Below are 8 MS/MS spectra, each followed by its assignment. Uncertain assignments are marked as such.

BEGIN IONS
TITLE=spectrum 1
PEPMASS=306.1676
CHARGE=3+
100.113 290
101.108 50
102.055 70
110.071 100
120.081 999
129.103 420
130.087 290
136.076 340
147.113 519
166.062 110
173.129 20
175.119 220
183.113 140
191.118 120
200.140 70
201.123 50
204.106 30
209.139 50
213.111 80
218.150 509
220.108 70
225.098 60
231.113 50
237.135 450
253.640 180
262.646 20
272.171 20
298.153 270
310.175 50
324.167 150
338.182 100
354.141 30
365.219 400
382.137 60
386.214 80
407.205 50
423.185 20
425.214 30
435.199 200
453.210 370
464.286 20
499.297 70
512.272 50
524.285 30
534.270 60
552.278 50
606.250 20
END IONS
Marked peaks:
| m/z | ion |
|---|---|
| 147.113 | y1 |
| 218.150 | y2 |
| 365.219 | y3 |
| 183.113 | y3^2+ |
| 464.286 | y4 |
| 237.135 | b2 |
| 324.167 | b3 |
| 453.210 | b4 |
| 552.278 | b5 |
| 129.103 | y1-18 |
| 130.087 | y1-17 |
| 200.140 | y2-18 |
| 201.123 | y2-17 |
| 435.199 | b4-18 |
| 534.270 | b5-18 |
| 209.139 | a2 |
| 425.214 | a4 |
| 524.285 | a5 |
| 225.098 | HS internal |
| 354.141 | HSE internal |
| 101.108 | imm. K |
| 102.055 | imm. E |
| 110.071 | imm. H |
| 120.081 | imm. F |
Sequence: VHSEVFAK
Estimated probability: 99%
Calculated mass: 915.4814 Da
Cleavage: one end was not made by the enzyme

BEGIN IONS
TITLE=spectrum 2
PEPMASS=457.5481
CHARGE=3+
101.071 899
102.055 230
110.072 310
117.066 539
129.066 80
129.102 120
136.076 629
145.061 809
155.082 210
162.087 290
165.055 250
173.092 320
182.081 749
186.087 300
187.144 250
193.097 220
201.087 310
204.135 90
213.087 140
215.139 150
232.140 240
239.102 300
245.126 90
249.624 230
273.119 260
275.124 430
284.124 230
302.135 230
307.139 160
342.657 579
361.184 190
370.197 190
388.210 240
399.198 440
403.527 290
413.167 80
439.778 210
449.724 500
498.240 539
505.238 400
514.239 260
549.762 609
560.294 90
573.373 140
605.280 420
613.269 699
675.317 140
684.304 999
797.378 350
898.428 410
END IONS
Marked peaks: -
Sequence: no confident match

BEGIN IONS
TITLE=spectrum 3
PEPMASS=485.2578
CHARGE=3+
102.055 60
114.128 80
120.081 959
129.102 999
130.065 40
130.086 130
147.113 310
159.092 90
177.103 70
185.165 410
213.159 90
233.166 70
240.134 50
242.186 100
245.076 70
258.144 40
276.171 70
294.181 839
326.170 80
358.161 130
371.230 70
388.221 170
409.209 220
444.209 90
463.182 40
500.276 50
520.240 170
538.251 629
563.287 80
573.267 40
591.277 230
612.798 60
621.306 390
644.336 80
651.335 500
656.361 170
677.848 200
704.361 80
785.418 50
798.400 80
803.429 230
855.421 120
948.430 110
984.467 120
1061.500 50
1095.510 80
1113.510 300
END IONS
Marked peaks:
| m/z | ion |
|---|---|
| 147.113 | y1 |
| 294.181 | y2 |
| 409.209 | y3 |
| 538.251 | y4 |
| 651.335 | y5 |
| 326.170 | y5^2+ |
| 798.400 | y6 |
| 855.421 | y7 |
| 984.467 | y8 |
| 1113.510 | y9 |
| 621.306 | y10^2+ |
| 677.848 | y11^2+ |
| 213.159 | b2 |
| 656.361 | b6 |
| 803.429 | b7 |
| 129.102 | y1-18 |
| 130.086 | y1-17 |
| 276.171 | y2-18 |
| 520.240 | y4-18 |
| 612.798 | y10-17^2+ |
| 785.418 | b7-18 |
| 185.165 | a2 |
| 240.134 | KE-18 internal |
| 242.186 | LK internal |
| 245.076 | ED internal |
| 258.144 | KE internal |
| 358.161 | IED internal |
| 371.230 | LKE internal |
| 444.209 | KEEG internal |
| 463.182 | EEGF internal |
| 102.055 | imm. E |
| 120.081 | imm. F |
Sequence: VLKEEGFIEDFK
Estimated probability: 99%
Calculated mass: 1452.7500 Da
Cleavage: one end was not made by the enzyme

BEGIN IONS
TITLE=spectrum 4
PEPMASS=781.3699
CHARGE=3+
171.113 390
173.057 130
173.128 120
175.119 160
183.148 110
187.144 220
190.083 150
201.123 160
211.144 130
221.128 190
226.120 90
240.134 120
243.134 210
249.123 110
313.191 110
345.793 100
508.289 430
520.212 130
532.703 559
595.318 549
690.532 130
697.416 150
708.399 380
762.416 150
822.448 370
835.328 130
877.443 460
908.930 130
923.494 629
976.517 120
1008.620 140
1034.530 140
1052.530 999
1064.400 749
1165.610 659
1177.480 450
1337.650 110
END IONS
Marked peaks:
| m/z | ion |
|---|---|
| 175.119 | y1 |
| 508.289 | y4 |
| 595.318 | y5 |
| 708.399 | y6 |
| 822.448 | y7 |
| 923.494 | y8 |
| 1052.530 | y9 |
| 1165.610 | y10 |
| 520.212 | b4 |
| 835.328 | b6 |
| 1064.400 | b8 |
| 532.703 | b8^2+ |
| 1177.480 | b9 |
| 1034.530 | y9-18 |
| 173.128 | LS-28 internal |
| 201.123 | LS internal |
| 243.134 | LE internal |
Sequence: M(+15.99)KD(+14.02)DEWNDILETNLSSVFR
Estimated probability: 35%
Runners-up: M(+15.99)KDD(+14.02)EWNDILETNLSSVFR 35%; M(+15.99)K(+14.02)DDEWNDILETNLSSVFR 15%
The peaks do not settle the modification site.

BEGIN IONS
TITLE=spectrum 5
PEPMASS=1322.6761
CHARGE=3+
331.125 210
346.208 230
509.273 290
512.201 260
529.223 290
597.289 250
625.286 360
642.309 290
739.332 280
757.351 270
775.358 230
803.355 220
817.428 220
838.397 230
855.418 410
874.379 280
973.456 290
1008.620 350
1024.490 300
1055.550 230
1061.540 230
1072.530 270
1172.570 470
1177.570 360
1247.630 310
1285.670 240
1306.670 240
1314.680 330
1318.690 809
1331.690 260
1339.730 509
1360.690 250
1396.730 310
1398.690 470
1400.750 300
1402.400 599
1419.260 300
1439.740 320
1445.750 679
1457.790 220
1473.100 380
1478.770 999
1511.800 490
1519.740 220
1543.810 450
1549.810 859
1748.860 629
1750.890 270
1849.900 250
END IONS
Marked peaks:
| m/z | ion |
|---|---|
| 817.428 | y8 |
| 1061.540 | y10 |
| 1247.630 | y12 |
| 1360.690 | y13 |
| 1748.860 | y16 |
| 1849.900 | y17 |
| 1055.550 | b10 |
Sequence: LLLDIN(+0.98)DSGLPAAGEFLDM(+15.99)ITPQYLADLMSWGAIGAR at M+1
Estimated probability: 35%
Runners-up: LLLDINDSGLPAAGEFLDM(+15.99)ITPQYLADLMSWGAIGAR at M+2 20%
The extra dalton could be deamidation or an isotope peak.

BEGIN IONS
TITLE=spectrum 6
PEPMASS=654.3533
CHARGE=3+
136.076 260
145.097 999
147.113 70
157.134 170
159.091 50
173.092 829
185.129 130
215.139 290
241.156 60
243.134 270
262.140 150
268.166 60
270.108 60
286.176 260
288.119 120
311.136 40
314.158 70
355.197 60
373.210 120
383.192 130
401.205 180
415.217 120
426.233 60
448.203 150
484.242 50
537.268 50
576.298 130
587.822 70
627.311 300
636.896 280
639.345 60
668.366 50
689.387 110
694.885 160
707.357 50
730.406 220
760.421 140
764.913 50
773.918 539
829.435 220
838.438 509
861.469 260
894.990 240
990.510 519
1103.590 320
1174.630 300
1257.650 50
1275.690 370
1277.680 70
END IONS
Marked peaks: -
Sequence: unassigned

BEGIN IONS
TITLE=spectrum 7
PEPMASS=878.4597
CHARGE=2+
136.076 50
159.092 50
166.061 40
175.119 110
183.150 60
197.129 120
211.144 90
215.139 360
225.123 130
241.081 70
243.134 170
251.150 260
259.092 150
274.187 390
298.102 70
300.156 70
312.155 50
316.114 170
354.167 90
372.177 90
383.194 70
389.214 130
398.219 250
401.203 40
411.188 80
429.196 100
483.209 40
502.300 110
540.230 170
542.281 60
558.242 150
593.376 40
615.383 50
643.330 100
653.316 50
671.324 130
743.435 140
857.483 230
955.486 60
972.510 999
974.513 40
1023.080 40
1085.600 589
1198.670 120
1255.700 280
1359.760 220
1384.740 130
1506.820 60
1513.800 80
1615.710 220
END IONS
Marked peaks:
| m/z | ion |
|---|---|
| 175.119 | y1 |
| 274.187 | y2 |
| 389.214 | y3 |
| 502.300 | y4 |
| 615.383 | y5 |
| 743.435 | y6 |
| 857.483 | y7 |
| 972.510 | y8 |
| 1085.600 | y9 |
| 1198.670 | y10 |
| 1255.700 | y11 |
| 1384.740 | y12 |
| 243.134 | b2 |
| 372.177 | b3 |
| 558.242 | b5 |
| 671.324 | b6 |
| 955.486 | y8-17 |
| 225.123 | b2-18 |
| 354.167 | b3-18 |
| 483.209 | b4-18 |
| 540.230 | b5-18 |
| 653.316 | b6-18 |
| 215.139 | a2 |
| 643.330 | a6 |
| 241.081 | EE-18 internal |
| 259.092 | EE internal |
| 298.102 | EEG-18 internal |
| 300.156 | EGL internal |
| 316.114 | EEG internal |
| 429.196 | IEEG internal |
Sequence: EIEEGLIN(+0.98)NQILDVR
Estimated probability: 95%
Calculated mass: 1754.9050 Da

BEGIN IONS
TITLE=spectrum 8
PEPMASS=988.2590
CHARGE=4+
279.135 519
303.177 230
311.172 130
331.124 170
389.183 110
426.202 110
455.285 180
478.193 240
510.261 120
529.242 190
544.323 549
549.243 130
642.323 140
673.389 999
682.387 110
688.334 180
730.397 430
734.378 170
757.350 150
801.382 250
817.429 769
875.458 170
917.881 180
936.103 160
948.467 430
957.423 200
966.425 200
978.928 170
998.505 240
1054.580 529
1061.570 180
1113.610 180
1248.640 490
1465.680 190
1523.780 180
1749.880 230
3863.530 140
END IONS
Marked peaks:
| m/z | ion |
|---|---|
| 303.177 | y3 |
| 544.323 | y6 |
| 730.397 | y7 |
| 817.429 | y8 |
| 948.467 | y9 |
| 1061.570 | y10 |
| 1523.780 | y14 |
| 455.285 | b4 |
| 1054.580 | b10 |
| 389.183 | PQY internal |
| 688.334 | PQYLAD internal |
Sequence: LLLDINDSGLPAAGEFLDMITPQYLADLMSWGAIGAR at M+2
Estimated probability: 85%
Calculated mass: 3946.9849 Da

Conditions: The proteins had been digested by trypsin. Note that the instrument was Q Exactive.